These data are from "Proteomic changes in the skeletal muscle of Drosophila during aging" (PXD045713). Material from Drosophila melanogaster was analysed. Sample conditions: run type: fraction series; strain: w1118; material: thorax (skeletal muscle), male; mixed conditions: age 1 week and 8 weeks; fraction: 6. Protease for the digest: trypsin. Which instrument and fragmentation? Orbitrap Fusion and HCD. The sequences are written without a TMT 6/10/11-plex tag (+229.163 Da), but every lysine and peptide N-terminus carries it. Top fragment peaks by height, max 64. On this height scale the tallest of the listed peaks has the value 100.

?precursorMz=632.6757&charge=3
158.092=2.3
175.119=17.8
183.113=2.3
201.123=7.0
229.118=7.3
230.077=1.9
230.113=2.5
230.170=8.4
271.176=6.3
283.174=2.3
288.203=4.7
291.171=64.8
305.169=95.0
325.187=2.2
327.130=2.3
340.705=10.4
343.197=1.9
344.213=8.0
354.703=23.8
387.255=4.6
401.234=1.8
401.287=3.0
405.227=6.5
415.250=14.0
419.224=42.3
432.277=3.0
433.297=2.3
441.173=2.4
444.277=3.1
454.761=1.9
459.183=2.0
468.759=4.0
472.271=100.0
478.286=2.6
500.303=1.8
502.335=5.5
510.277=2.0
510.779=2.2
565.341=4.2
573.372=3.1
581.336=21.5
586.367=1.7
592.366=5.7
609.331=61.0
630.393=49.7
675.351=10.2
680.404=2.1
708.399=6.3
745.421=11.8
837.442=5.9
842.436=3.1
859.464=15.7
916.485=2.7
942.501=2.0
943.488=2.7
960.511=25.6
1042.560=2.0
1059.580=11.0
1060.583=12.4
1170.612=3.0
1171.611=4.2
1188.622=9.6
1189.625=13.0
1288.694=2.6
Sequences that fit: {"NAGHVEVTNDGATILR": 0.99}
Calculated monoisotopic mass: 1895.0064 Da; Cleavages seen: 15 of 15; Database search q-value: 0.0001; Species: Drosophila melanogaster; Precursor neutral mass: 1895.005 Da; Stretches of unproven order: none
Assigned peaks:
158.092=2.3 y1-NH3
175.119=17.8 y1
183.113=2.3 VT-H2O internal
201.123=7.0 VT internal
229.118=7.3 VE internal
230.077=1.9 ND internal
230.113=2.5 GAT internal
230.170=8.4 tag ion
271.176=6.3 y2-NH3
283.174=2.3 ?
288.203=4.7 y2
291.171=64.8 ?
305.169=95.0 b4²⁺
325.187=2.2 ?
327.130=2.3 ?
340.705=10.4 ?
343.197=1.9 GATI internal
344.213=8.0 b1
354.703=23.8 b5²⁺
387.255=4.6 a2
401.234=1.8 ?
401.287=3.0 y3
405.227=6.5 ?
415.250=14.0 b2
419.224=42.3 b6²⁺
432.277=3.0 ?
433.297=2.3 ?
441.173=2.4 ?
444.277=3.1 a3
454.761=1.9 ?
459.183=2.0 ?
468.759=4.0 b7²⁺
472.271=100.0 b3
478.286=2.6 ?
500.303=1.8 ?
502.335=5.5 y4
510.277=2.0 b8-H2O²⁺
510.779=2.2 b8-H2O²⁺ isotope
565.341=4.2 ?
573.372=3.1 y5
581.336=21.5 a4
586.367=1.7 ?
592.366=5.7 ?
609.331=61.0 b4
630.393=49.7 y6
675.351=10.2 ?
680.404=2.1 a5
708.399=6.3 b5
745.421=11.8 y7
837.442=5.9 b6
842.436=3.1 y8-NH3
859.464=15.7 y8
916.485=2.7 ?
942.501=2.0 y9-H2O
943.488=2.7 y9-NH3
960.511=25.6 y9
1042.560=2.0 y10-NH3
1059.580=11.0 y10
1060.583=12.4 y10 isotope
1170.612=3.0 y11-H2O
1171.611=4.2 y11-H2O isotope
1188.622=9.6 y11
1189.625=13.0 y11 isotope
1288.694=2.6 ?